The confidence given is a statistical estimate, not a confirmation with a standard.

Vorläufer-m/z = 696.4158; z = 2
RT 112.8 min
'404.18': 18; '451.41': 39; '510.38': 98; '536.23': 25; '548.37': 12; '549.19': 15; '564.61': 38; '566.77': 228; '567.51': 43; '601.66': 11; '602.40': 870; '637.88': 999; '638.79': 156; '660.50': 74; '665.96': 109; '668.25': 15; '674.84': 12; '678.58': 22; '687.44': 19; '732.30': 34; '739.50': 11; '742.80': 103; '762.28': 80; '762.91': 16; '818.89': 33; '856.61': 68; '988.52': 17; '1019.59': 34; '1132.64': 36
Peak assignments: 536.23: y5+, 660.50: b5+, 732.30: y7+, 856.61: b7+, 1019.59: b8+, 1132.64: b9+
First choice: [TMTpro]-VGAGAPVYLAAV
Assignment confidence: fairly high
Mods: a TMTpro tag on the N-terminus | Monoisotopic mass: 1390.8145 Da | Bond coverage: 4 of 11 | Measured neutral mass: 1390.817 Da | Cleavage: one end was not made by the enzyme | Order not shown by the fragments: V1-A5, P6-V7, A10-V12

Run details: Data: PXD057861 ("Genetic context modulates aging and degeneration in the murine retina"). Sample origin: Mus musculus. The proteins underwent trypsin digestion. Run on Orbitrap Eclipse, fragmented with CID. Fragment tolerance: 0.5 m/z.